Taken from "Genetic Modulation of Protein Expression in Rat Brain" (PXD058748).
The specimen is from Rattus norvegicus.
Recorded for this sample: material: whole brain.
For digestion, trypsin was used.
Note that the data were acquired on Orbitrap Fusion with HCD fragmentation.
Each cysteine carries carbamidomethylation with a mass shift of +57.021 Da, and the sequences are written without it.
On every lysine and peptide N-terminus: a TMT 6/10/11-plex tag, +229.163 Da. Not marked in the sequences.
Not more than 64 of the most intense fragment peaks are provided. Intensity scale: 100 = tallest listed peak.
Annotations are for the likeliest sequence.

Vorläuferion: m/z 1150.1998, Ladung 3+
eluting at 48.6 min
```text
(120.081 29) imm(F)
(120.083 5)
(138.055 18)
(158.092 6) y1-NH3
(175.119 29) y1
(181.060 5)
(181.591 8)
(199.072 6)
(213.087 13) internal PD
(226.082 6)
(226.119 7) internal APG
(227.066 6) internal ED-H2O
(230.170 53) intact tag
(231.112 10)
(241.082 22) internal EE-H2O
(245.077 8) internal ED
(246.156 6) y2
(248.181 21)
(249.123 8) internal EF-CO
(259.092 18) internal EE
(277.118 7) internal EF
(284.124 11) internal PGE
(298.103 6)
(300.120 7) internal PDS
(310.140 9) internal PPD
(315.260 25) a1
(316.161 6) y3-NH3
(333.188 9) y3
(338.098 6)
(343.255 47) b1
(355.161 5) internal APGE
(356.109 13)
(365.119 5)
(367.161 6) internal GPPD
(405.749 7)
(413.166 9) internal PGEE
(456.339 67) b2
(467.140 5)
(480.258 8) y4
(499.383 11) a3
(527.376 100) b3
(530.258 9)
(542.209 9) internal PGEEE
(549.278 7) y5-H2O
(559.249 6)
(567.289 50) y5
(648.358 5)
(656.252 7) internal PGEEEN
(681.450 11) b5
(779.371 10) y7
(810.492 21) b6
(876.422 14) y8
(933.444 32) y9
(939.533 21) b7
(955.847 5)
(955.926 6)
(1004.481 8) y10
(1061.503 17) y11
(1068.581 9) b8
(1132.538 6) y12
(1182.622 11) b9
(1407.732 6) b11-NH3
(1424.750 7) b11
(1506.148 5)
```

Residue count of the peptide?
31 amino acid residues.

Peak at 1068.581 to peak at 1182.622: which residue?
The interval measures 114.041 and matches asparagine (N), residue mass 114.043.

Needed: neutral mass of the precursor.
The neutral mass is 3447.578 Da, from (m/z − 1.00728) × 3.

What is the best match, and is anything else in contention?
ILAPGEEENLEFEEDEEGGAGAGPPDSFSAR
Certainty: high
Alternatives: none found

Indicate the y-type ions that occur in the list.
y1, y2, y3, y4, y5, y7, y8, y9, y10, y11 and y12.